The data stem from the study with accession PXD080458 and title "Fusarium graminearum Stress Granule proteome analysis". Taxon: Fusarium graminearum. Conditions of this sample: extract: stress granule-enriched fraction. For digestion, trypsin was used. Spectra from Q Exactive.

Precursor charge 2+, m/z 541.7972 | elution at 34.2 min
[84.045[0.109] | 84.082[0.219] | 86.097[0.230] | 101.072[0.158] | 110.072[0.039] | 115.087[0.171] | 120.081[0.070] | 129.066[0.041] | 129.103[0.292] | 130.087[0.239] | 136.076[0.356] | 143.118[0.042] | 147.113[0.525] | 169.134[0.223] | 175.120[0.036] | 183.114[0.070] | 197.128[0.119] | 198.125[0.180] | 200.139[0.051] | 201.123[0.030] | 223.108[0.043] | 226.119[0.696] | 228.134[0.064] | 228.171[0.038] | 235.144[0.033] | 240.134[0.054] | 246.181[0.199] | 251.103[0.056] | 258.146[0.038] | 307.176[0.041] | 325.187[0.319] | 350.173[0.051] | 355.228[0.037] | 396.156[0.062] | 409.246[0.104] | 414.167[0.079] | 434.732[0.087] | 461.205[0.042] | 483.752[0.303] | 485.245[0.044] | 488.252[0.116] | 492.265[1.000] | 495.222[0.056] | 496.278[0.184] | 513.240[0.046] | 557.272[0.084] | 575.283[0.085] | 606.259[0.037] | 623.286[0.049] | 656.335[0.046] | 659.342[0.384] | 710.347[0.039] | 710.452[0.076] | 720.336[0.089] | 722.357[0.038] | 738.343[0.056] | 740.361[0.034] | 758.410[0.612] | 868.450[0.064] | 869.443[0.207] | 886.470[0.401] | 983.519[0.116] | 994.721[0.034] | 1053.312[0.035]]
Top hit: VPQVYSYVK (0.99)
Mods: none
Chemical formula: C52H79N11O14
Calculated mass: 1081.5808 Da
Share of listed intensity explained: 82%
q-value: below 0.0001
Protein's organism: Gibberella zeae
Observed mass: 1081.580 Da
What each peak is: [(84.05, "Imm-Q-NH3"), (84.08, "Imm-K-NH3"), (101.07, "Imm-Q"), (129.10, "y1-H2O"), (130.09, "y1-NH3"), (136.08, "Imm-Y"), (147.11, "y1"), (169.13, "a2"), (197.13, "b2"), (198.13, "internal PQ-CO"), (200.14, "internal QV-CO"), (223.11, "internal YS-CO"), (226.12, "internal PQ"), (228.13, "internal QV"), (228.17, "y2-H2O"), (246.18, "y2"), (251.10, "internal YS"), (307.18, "b3-H2O"), (325.19, "b3"), (350.17, "internal VYS"), (396.16, "internal YSY-H2O"), (409.25, "y3"), (414.17, "internal YSY"), (434.73, "y7-H2O 2+"), (483.75, "y8-NH3 2+"), (488.25, "internal PQVY"), (492.27, "y8 2+"), (496.28, "y4"), (575.28, "internal PQVYS"), (659.34, "y5"), (738.34, "internal PQVYSY"), (758.41, "y6"), (869.44, "y7-NH3"), (886.47, "y7"), (983.52, "y8")]